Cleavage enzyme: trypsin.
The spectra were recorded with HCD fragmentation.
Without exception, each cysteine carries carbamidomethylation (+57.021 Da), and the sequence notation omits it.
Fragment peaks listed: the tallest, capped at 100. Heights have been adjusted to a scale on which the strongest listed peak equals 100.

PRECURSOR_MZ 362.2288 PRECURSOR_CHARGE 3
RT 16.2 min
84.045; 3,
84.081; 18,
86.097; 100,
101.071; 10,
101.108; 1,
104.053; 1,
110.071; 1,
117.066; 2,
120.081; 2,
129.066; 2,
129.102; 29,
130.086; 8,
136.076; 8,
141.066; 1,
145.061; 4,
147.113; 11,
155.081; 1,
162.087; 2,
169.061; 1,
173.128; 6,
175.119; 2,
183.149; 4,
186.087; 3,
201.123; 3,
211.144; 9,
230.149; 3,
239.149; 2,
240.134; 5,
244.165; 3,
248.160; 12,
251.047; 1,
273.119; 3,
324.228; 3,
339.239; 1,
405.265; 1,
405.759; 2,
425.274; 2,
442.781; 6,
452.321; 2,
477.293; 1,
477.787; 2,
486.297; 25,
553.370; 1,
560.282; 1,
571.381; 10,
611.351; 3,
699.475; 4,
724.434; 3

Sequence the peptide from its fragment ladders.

For precursor m/z 362.2288 and charge 3+: neutral mass 1083.665 Da.

y series (read from the C-terminus; start 19.018, water plus a proton):
y1 147.113: +128.095 = K
y2 248.160: +101.047 = T
y 571.381: +323.221 = a stretch that the mass alone does not identify
y 699.475: +128.094 = K
Between the last y ion and the whole peptide (MH+): 385.20 = a stretch that the mass alone does not identify

Starting from a proton (1.007), the b series reads from the N-terminus:
b2 201.123: +200.116 = a mass that would fit L/I + S, or T + V
b 611.351: +410.228 = a stretch that the mass alone does not identify
b 724.434: +113.083 = L/I
Between the last b ion and the whole peptide (MH+ - H2O): 342.23 = a stretch that the mass alone does not identify

Given the precursor mass, the b ion at 201.123 and the y ion at 699.475 break bonds that are 185.08 apart: a mass that would fit A + N, or G + Q
Given the precursor mass, the b ion at 611.351 and the y ion at 571.381 break bonds that are 97.05 apart: P
Given the precursor mass, the b ion at 724.434 and the y ion at 248.160 break bonds that are 113.09 apart: L/I

Combined: [200.116][185.08]KPLLTK. These steps give only the mass of each gap. L is written for L/I.

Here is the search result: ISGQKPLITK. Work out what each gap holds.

Gap 200.116 -> IS (200.116)
Gap 185.08 -> GQ (185.080)
The whole peptide comes to 1083.665 Da, against 1083.665 measured.

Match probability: 0.99
Peak annotations: 84.045 Q-NH3 immonium | 84.081 K-NH3 immonium | 86.097 L/I immonium | 101.071 Q immonium | 101.108 K immonium | 117.066 internal SG-CO | 129.102 y1-H2O | 130.086 y1-NH3 | 145.061 internal SG | 147.113 y1 | 173.128 a2 | 183.149 internal PL-CO | 186.087 internal GQ | 201.123 b2 | 211.144 internal PL | 230.149 a3 | 240.134 b3-H2O | 248.160 y2 | 273.119 internal SGQ | 324.228 internal PLI | 339.239 internal KPL | 405.265 y7-H2O²⁺ | 405.759 y7-NH3²⁺ | 425.274 internal PLIT | 442.781 y8²⁺ | 452.321 internal KPLI | 477.293 y9-H2O²⁺ | 477.787 y9-NH3²⁺ | 486.297 y9²⁺ | 553.370 y5-H2O | 571.381 y5 | 611.351 b6 | 699.475 y6 | 724.434 b7